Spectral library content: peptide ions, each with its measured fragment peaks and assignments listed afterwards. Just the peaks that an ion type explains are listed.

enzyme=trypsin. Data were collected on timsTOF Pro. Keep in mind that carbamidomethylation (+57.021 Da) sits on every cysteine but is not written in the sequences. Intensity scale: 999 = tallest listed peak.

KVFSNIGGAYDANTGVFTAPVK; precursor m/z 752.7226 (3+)
343.232 608 y3
515.316 157 y5
559.287 184 b5-NH3
576.313 205 b5
644.381 134 y6-H2O
662.386 872 y6
689.396 140 b6
739.846 231 b15-NH3^2+
746.412 133 b7
761.454 277 y7
803.440 449 b8
818.473 999 y8
874.476 736 b9
919.521 714 y9
1033.564 422 y10
1037.540 284 b10
1152.566 234 b11
1337.650 398 b13
Estimated confidence: confident, 99%